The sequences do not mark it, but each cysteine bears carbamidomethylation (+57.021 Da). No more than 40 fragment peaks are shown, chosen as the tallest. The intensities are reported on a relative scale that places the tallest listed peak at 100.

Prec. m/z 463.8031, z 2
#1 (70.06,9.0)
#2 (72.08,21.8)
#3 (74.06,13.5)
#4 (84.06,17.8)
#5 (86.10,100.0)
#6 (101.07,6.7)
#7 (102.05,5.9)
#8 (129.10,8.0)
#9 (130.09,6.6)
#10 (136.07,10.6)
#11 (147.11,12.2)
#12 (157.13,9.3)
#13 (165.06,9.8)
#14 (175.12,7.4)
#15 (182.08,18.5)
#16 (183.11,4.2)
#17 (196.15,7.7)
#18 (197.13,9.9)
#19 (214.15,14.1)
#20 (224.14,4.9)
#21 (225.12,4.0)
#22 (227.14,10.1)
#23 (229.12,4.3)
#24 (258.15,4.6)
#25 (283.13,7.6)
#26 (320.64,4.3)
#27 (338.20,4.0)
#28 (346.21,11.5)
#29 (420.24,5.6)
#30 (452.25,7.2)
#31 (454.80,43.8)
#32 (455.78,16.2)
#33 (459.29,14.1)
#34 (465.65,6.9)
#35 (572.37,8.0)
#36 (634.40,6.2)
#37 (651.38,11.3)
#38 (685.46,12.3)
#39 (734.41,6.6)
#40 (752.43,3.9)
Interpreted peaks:
ion	m/z
y1 +K	147.11
y3 +AQ	346.21
y4 +L	459.29
y5 +L	572.37
y6 +L	685.46
y1-H2O	129.10
y2-NH3	258.15
b2-H2O	224.14
b2-NH3	225.12
b3-NH3	338.20
a1	101.07
a2	214.15
parent-H2O²⁺	454.80
imm(L/I)	86.10
Leading candidate: QILLLAQK
ID confidence: 99%
Also possible: n/a
PTMs: none | Formula: C43H79N11O11 | Backbone bonds with an ion: 5 of 7 | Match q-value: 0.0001 | Taxon: Pseudomonas taiwanensis | Precursor neutral mass: 925.592 Da

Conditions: The sample was taken from Pseudomonas taiwanensis. The sample: strain: VLB120; material: cells. Protease for the digest: trypsin. Spectra were acquired on 6550 iFunnel Q-TOF LC/MS.